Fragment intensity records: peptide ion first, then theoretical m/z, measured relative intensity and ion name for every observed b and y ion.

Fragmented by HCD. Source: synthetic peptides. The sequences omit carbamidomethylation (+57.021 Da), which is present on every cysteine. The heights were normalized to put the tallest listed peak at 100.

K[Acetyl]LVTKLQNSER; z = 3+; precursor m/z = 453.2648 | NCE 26
175.1190/8 (y1+); 284.1969/20 (b2+); 383.2653/5 (b3+);
391.1936/4 (y3+); 427.2789/1 (b7++); 437.7407/23 (y7++);
484.3130/1 (b4+); 488.2645/38 (y8++); 505.2365/15 (y4+);
537.7988/100 (y9++); 592.3377/1 (b10++); 594.3408/40 (y10++);
633.2951/16 (y5+); 746.3792/22 (y6+); 874.4741/6 (y7+);
975.5218/5 (y8+)

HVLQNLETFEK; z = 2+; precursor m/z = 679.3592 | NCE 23
147.1128/10 (y1+); 237.1346/100 (b2+); 276.1554/7 (y2+);
350.2187/11 (b3+); 423.2238/6 (y3+); 468.2509/2 (b8++);
478.2773/6 (b4+); 524.2715/11 (y4+); 592.3202/3 (b5+);
610.8297/3 (y10++); 653.3141/5 (y5+); 705.4042/5 (b6+);
766.3981/3 (y6+); 834.4468/9 (b7+); 880.4411/8 (y7+);
935.4945/4 (b8+); 1008.4996/12 (y8+); 1082.5629/4 (b9+);
1121.5837/83 (y9+); 1211.6055/7 (b10+); 1220.6521/14 (y10+)

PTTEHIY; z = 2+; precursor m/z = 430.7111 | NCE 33
182.0812/58 (y1+); 199.1077/18 (b2+); 283.6321/51 (b5++);
295.1652/19 (y2+); 300.1554/6 (b3+); 340.1741/7 (b6++);
429.1980/45 (b4+); 432.2242/35 (y3+); 561.2667/9 (y4+);
566.2569/100 (b5+); 662.3144/18 (y5+); 679.3409/5 (b6+);
763.3621/37 (y6+)

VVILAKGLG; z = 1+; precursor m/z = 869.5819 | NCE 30
199.1441/38 (b2+); 246.1448/2 (y3+); 312.2282/100 (b3+);
374.2398/61 (y4+); 425.3122/43 (b4+); 445.2769/29 (y5+);
496.3493/33 (b5+); 558.3610/16 (y6+); 624.4443/8 (b6+);
671.4450/7 (y7+); 681.4658/44 (b7+); 794.5499/20 (b8+)

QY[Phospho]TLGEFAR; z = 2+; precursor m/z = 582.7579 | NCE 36
175.1190/24 (y1+); 246.1561/9 (y2+); 372.0955/6 (b2+);
393.2245/29 (y3+); 473.1432/4 (b3+); 522.2671/13 (y4+);
579.2885/100 (y5+); 692.3726/37 (y6+); 793.4203/42 (y7+);
1036.4500/8 (y8+)

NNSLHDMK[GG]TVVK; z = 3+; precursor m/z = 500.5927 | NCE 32
147.1128/100 (y1+); 173.1284/22 (y3++); 229.0931/23 (b2+);
246.1812/50 (y2+); 345.2496/15 (y3+); 446.2973/73 (y4+);
536.2844/89 (y8++); 592.8264/20 (y9++); 636.3425/68 (y10++);
688.4352/18 (y5+); 693.3639/36 (y11++); 819.4757/17 (y6+);
934.5026/46 (y7+); 1071.5615/19 (y8+)

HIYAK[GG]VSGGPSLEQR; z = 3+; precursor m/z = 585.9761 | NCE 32
175.1190/25 (y1+); 251.1503/50 (b2+); 303.1775/13 (y2+);
365.1981/37 (y6++); 414.2136/16 (b3+); 432.2201/14 (y3+);
457.2481/25 (b7++); 465.7356/11 (y9++); 485.2507/20 (b4+);
545.3042/21 (y4+); 632.3362/20 (y5+); 727.3886/15 (b5+);
729.3890/40 (y6+); 753.3890/11 (y13++); 786.4105/29 (y7+);
843.4319/100 (y8+); 913.4890/14 (b7+); 930.4639/90 (y9+);
1029.5323/22 (y10+)

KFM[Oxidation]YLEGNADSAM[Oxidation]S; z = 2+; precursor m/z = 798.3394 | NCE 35
106.0499/3 (y1+); 253.0853/100 (y2+); 276.1707/8 (b2+);
324.1224/11 (y3+); 411.1544/3 (y4+); 423.2061/19 (b3+);
500.2339/7 (b8++); 535.7524/24 (b9++); 586.2694/13 (b4+);
636.7819/5 (b11++); 699.3535/33 (b5+); 828.3961/31 (b6+);
885.4175/14 (b7+); 999.4604/25 (b8+); 1070.4976/9 (b9+);
1185.5245/10 (b10+); 1272.5565/4 (b11+); 1343.5936/3 (b12+)

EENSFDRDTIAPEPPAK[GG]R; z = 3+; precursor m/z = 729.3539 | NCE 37
175.1190/10 (y1+); 259.0925/4 (b2+); 293.1770/11 (y4++);
341.7034/43 (y5++); 417.2568/3 (y2+); 488.2939/4 (y3+);
585.3467/42 (y4+); 682.3995/100 (y5+); 811.4421/7 (y6+);
908.4948/36 (y7+); 979.5320/8 (y8+); 993.3908/3 (b8+);
1094.4385/14 (b9+); 1207.5226/8 (b10+); 1278.5597/13 (b11+);
1504.6550/2 (b13+)

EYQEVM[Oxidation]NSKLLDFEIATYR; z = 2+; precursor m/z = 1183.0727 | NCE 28
175.1190/22 (y1+); 338.1823/12 (y2+); 421.1718/22 (b3+);
439.2299/24 (y3+); 510.2671/44 (y4+); 550.2144/39 (b4+);
623.3511/34 (y5+); 649.2828/24 (b5+); 752.3937/22 (y6+);
785.4172/5 (y13++); 796.3182/10 (b6+); 858.9349/27 (y14++);
899.4622/100 (y7+); 908.4691/49 (y15++); 972.9904/27 (y16++);
997.3931/7 (b8+); 1014.4891/73 (y8+); 1037.0197/24 (y17++);
1118.5514/22 (y18++); 1125.4882/10 (b9+); 1127.5731/66 (y9+);
1238.5721/20 (b10+); 1240.6572/80 (y10+); 1351.6562/12 (b11+);
1368.7522/32 (y11+); 1455.7842/24 (y12+); 1466.6832/29 (b12+);
1569.8271/39 (y13+); 1716.8625/32 (y14+); 1742.7942/7 (b14+);
1815.9309/10 (y15+)

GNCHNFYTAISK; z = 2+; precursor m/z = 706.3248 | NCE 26
147.1128/22 (y1+); 172.0717/2 (b2+); 234.1448/100 (y2+);
332.1023/15 (b3+); 347.2289/26 (y3+); 418.2660/17 (y4+);
469.1612/22 (b4+); 497.6954/5 (b8++); 519.3137/21 (y5+);
533.2140/19 (b9++); 540.7773/33 (y9++); 583.2042/19 (b5+);
589.7560/4 (b10++); 620.7926/70 (y10++); 633.2720/7 (b11++);
677.8141/9 (y11++); 682.3770/18 (y6+); 730.2726/19 (b6+);
829.4454/26 (y7+); 893.3359/19 (b7+); 943.4883/48 (y8+);
994.3836/12 (b8+); 1065.4207/54 (b9+); 1080.5472/34 (y9+);
1178.5048/58 (b10+); 1240.5779/3 (y10+); 1265.5367/14 (b11+)